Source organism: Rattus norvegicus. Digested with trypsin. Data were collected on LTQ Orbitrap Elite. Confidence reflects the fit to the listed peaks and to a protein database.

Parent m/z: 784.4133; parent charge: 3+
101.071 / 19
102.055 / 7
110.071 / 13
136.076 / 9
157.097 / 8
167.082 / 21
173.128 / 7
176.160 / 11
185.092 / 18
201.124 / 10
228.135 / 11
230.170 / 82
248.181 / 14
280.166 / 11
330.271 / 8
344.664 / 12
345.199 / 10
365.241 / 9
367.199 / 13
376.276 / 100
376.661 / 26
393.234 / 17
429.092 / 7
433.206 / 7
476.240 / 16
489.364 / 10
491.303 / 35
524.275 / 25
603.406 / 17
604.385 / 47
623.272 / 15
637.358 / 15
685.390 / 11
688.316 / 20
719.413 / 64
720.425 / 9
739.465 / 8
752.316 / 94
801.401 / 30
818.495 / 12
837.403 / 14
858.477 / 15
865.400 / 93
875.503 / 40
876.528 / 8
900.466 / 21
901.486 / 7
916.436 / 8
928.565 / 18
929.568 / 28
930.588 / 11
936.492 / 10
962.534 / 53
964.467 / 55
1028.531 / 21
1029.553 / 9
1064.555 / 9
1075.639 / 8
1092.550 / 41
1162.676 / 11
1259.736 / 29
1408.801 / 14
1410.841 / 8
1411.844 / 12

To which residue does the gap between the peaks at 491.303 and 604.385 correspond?
The gap is 113.082, which matches leucine or isoleucine (L/I), residue mass 113.084.

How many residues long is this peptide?
17 residues.

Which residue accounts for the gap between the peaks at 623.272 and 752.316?
The gap amounts to 129.044; the matching residue is glutamate (E) at residue mass 129.043.

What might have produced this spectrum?
- [TMT6plex]-DMM[Oxidation]ELVQPSISGVDLDK[TMT6plex] [0.95]
- [TMT6plex]-DM[Oxidation]MELVQPSISGVDLDK[TMT6plex] [0.05]

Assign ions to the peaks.
101.071 -> immonium Q, 102.055 -> immonium E, 157.097 -> internal-GV, 167.082 -> internal-PS-H2O, 173.128 -> internal-SI-CO, 185.092 -> internal-PS, 201.124 -> internal-SI, 228.135 -> internal-VQ, 230.170 -> intact tag, 345.199 -> b1, 376.276 -> y1, 476.240 -> b2, 491.303 -> y2, 604.385 -> y3, 623.272 -> b3, 688.316 -> b4-CH4SO, 719.413 -> y4, 752.316 -> b4, 801.401 -> b5-CH4SO, 837.403 -> a5, 858.477 -> y6-NH3, 865.400 -> b5, 875.503 -> y6, 900.466 -> b6-CH4SO, 962.534 -> y7, 964.467 -> b6, 1028.531 -> b7-CH4SO

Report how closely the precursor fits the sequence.
The error is +0.6 ppm, given a calculated m/z of 784.4128.

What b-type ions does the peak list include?
b1, b2, b3, b4, b5 and b6.

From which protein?
Secretagogin (Scgn, Q6R556), residues 228 to 244.

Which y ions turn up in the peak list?
y1, y2, y3, y4, y6 and y7.